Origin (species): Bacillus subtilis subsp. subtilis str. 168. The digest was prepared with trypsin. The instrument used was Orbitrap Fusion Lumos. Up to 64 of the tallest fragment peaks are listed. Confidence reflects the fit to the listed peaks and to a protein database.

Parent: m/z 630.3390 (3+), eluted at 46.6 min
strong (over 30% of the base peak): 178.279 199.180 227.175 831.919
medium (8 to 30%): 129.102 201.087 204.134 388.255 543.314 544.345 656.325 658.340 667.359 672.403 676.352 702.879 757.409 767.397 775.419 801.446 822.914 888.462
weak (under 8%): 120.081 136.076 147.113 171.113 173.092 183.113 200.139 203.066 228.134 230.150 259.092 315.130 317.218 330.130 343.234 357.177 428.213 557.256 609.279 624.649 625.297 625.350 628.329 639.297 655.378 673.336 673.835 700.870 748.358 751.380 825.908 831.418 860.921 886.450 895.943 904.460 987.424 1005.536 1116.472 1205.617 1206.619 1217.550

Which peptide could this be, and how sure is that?
LIEEAKAEGFEQGVALGK
How sure: 99%

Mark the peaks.
147.113 → y1
204.134 → y2
317.218 → y3
388.255 → y4
544.345 → y6
672.403 → y7
801.446 → y8
1005.536 → y10
1205.617 → y12
667.359 → y13^2
702.879 → y14^2
767.397 → y15^2
831.919 → y16^2
888.462 → y17^2
227.175 → b2
673.336 → b12^2
751.380 → b14^2
129.102 → y1-H2O
655.378 → y7-NH3
822.914 → y16-H2O^2
199.180 → a2
171.113 → internal-VA
173.092 → internal-EA-CO
200.139 → internal-AK
201.087 → internal-EA
228.134 → internal-GVA
259.092 → internal-EE
315.130 → internal-EQG
330.130 → internal-EEA
120.081 → immonium F
673.835 → b12^2 isotope
1206.619 → y12 isotope

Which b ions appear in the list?
b2, b12 and b14.

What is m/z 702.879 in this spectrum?
The signal at m/z 702.879 corresponds to y14^2, namely the last 14 residues (AKAEGFEQGVALGK), charge 2+.

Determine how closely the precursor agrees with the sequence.
The expected m/z is 630.3387, making the error +0.5 ppm.